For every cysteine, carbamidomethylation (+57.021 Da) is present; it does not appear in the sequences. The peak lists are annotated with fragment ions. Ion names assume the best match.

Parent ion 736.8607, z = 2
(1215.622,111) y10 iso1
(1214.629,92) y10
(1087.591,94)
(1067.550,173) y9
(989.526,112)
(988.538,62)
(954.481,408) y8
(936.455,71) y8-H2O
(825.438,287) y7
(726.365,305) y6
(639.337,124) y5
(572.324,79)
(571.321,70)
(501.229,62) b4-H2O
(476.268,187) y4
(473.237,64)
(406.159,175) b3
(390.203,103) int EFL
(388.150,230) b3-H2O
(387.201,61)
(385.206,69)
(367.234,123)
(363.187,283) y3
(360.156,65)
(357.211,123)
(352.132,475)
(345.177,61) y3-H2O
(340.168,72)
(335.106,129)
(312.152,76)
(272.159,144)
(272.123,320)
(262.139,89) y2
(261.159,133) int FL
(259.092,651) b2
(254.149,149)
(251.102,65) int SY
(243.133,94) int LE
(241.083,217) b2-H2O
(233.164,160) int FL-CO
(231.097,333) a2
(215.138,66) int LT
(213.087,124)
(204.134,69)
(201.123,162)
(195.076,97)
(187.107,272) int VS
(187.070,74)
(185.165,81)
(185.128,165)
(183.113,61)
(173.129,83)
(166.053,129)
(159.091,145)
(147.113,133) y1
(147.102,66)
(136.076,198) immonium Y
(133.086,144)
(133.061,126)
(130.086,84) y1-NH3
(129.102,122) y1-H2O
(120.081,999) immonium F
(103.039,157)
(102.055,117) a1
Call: EEFLEVSYLTDK
Est. probability: 99%
Modified residues: none; Elemental formula: C67H101N13O24; Precursor error: -0.9 ppm; Bonds covered: 10 of 11; Stretches of unproven order: none

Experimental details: Protease: trypsin. Instrument and fragmentation method: Q Exactive HF, HCD.